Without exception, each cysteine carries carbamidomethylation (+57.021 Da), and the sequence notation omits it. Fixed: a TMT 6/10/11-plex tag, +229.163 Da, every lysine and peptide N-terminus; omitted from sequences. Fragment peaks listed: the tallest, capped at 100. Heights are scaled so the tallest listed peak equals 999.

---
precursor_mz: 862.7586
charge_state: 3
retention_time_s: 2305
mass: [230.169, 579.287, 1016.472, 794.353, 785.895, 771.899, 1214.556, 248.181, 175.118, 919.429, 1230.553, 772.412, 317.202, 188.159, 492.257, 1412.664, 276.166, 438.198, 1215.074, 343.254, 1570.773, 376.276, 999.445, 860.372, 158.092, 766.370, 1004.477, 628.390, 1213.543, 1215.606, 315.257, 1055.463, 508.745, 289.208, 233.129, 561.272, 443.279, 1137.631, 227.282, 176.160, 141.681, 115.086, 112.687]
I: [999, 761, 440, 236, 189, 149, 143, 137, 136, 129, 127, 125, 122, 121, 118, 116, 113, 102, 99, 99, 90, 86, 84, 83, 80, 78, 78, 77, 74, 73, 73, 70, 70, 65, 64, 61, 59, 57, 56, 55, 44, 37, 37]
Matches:
#1 SCSTEFNTGKPPQDSPYGR [secure]
Modified residues: only the fixed ones
Molecular formula: C105[13C]8H174N28[15N]2O37S
Precursor error: -1.8 ppm
Explained intensity: 65%
Cleavages seen: 9 of 18
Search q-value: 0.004
Termini: one end was not made by the enzyme
Residues whose order the peaks leave open: C2-E5, F6-N7, T8-G9, P12-D14, P16-G18
Matched peaks:
| m/z | ion |
|---|---|
| 158.09 | y1-NH3 |
| 175.12 | y1 |
| 230.17 | tag ion |
| 289.21 | a1 |
| 317.20 | b1 |
| 438.20 | internal PPQD |
| 492.26 | y4 |
| 508.75 | y9++ |
| 561.27 | y5-H2O |
| 579.29 | y5 |
| 785.90 | b10++ |
| 794.35 | b5 |
| 919.43 | y8 |
| 999.45 | y9-NH3 |
| 1004.48 | b14++ |
| 1016.47 | y9 |
| 1055.46 | b7 |
| 1213.54 | b9 |
| 1570.77 | b10 |

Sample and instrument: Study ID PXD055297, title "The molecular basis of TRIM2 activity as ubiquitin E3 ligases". The study's record names Homo sapiens and Mus musculus. Experimental condition: method: TMT isobaric labelling, high pH reversed-phase fractionation, nanoLC-MS/MS DDA; fraction: fraction 10. Enzyme: trypsin. The spectra were recorded with HCD fragmentation.